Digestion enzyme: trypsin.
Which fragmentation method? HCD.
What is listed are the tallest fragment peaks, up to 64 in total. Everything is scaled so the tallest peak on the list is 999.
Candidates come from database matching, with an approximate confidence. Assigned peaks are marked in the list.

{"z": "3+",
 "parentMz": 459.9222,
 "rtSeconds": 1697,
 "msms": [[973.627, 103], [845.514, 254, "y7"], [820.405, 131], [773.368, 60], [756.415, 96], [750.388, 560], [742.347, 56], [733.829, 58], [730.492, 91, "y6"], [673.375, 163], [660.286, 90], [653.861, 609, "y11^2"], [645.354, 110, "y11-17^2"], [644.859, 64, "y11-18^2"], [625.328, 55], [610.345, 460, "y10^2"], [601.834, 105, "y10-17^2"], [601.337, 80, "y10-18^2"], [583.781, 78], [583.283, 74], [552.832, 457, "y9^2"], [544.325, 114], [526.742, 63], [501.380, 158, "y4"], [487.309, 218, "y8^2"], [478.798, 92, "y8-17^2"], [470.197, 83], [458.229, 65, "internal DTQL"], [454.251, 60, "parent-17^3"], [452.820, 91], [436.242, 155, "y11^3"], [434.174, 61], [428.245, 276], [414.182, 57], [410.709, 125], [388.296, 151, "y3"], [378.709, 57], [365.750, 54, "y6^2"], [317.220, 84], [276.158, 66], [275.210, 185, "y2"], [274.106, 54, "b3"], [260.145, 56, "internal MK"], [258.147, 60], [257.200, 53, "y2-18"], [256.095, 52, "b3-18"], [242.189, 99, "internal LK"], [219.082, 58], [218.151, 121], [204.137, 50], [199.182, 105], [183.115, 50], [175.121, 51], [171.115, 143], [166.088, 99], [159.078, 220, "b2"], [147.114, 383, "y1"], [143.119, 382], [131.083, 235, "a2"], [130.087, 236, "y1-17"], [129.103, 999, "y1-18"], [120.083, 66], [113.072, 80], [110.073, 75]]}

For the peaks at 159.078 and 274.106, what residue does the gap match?
With a residue mass of 115.027, aspartate (D) matches the gap of 115.028.

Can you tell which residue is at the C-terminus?
Lysine (K)

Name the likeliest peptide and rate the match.
ASDMKDTQLLKK [almost certain, 99%]